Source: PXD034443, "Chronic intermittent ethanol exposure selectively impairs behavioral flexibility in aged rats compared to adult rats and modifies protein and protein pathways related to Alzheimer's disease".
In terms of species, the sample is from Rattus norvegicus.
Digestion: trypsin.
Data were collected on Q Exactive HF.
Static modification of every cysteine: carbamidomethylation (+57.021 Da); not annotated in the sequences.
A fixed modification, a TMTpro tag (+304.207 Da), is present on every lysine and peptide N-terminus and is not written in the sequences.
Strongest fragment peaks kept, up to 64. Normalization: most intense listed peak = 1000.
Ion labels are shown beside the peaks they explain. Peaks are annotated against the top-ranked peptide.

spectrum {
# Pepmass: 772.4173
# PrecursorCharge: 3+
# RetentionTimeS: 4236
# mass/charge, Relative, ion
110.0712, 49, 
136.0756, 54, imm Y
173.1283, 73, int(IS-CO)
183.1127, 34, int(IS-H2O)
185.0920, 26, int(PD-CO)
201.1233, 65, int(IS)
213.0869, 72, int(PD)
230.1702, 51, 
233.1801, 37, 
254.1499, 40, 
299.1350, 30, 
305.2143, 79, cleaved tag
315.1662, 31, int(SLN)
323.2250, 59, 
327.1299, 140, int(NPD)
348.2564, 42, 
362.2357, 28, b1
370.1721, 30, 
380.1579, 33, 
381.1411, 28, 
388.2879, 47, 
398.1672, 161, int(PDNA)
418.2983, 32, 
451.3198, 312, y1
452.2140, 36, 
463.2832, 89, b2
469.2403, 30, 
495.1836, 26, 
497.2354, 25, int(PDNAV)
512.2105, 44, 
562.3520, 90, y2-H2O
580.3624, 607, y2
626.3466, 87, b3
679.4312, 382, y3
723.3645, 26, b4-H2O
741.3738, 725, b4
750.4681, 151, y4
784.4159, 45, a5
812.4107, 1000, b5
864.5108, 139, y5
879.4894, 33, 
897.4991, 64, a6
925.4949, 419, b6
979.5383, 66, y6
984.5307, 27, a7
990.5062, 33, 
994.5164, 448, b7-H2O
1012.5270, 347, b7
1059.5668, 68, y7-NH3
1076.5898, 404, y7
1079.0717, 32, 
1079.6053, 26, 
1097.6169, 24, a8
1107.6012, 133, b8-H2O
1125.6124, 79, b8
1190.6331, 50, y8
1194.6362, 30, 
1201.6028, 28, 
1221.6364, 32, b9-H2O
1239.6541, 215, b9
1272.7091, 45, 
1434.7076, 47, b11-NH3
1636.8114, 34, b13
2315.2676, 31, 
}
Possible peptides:
1. GTYDAISLNPDNAVEK, probability 0.99
PTMs: only the fixed ones
Molecular formula: C89[13C]14H165N21[15N]4O34
Precursor mass error: -0.0 ppm
Bond coverage: 15 of 15
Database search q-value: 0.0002
Measured neutral mass: 2314.230 Da